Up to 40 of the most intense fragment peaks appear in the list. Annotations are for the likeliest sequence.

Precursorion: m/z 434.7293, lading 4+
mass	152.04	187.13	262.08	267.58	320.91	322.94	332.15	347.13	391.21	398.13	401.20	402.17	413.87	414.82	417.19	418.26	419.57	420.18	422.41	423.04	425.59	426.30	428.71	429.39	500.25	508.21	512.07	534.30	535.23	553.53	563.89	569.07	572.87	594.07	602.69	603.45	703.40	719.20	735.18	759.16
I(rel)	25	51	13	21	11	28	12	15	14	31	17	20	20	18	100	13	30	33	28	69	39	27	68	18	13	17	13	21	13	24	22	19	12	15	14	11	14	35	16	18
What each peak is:
332.15 y3
534.30 y5
719.20 y13++
508.21 b9++
401.20 y4-H2O
Putative IDs:
1) LGQMTVRDITSDSLSL, 99%
Modified residues: none
Monoisotopic mass: 1734.8822 Da
Precursor mass error: +3.4 ppm
Intensity explained: 10%
Cleavages seen: 4 of 15
Taxon: Homo sapiens
Neutral mass: 1734.888 Da
Cleavage: one end was not made by the enzyme
Order taken from the database: L1-Q3, M4-I9, T10-S11, D12-S13, L14-L16

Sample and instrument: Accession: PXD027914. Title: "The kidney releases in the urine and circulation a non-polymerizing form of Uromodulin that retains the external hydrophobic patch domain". The sample originates from Homo sapiens. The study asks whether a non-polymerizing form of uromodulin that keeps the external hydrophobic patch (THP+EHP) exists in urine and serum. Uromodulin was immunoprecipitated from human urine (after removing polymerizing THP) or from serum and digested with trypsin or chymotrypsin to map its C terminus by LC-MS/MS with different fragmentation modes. The sample: method: Orbitrap Fusion Lumos, chymotrypsin digest, CID. Proteins were proteolysed with chymotrypsin. The experiment used CID for fragmentation. Expect fragment mass errors of up to 0.5 m/z.